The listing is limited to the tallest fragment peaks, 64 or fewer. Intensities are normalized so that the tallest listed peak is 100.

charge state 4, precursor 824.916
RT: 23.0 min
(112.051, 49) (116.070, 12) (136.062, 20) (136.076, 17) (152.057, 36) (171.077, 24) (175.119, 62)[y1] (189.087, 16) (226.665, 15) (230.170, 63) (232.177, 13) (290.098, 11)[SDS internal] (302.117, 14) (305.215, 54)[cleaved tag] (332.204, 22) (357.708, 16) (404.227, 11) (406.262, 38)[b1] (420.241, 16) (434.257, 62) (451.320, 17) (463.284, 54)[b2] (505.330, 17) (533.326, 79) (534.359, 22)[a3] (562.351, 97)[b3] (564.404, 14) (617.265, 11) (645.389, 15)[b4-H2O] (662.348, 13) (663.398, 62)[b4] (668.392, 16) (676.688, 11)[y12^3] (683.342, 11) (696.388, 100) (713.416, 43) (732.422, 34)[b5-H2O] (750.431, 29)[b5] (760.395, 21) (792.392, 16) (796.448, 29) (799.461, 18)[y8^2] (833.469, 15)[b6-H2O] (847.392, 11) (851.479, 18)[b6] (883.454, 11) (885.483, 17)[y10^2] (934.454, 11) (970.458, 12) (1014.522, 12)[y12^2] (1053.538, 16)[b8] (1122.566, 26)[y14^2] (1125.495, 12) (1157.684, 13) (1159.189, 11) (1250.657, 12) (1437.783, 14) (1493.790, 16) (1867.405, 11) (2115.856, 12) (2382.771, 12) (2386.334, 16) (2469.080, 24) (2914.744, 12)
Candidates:
#1 (+304.21)-TGVTSTSDSEEEGDDQEGEK(+304.21)K(+304.21)R - 99%
Formula: C116[13C]21H225N31[15N]6O55 | Theoretical neutral mass: 3295.6473 Da | Share of listed intensity explained: 38% | Cleavages seen: 11 of 21 | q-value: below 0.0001 | From protein: PC4 and SFRS1-interacting protein (PSIP1, O75475) | Taxon: Homo sapiens | Residues the ladder does not order: S7-D8, S9-E10, G13-D14, D15-K21

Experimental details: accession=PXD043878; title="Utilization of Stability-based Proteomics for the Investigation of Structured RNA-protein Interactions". Organism(s): Homo sapiens. Recorded for this sample: strain: LNCaP; material: nuclear lysate. Proteolysis was carried out with trypsin. Spectra were acquired by HCD fragmentation; the instrument was Orbitrap Exploris 480.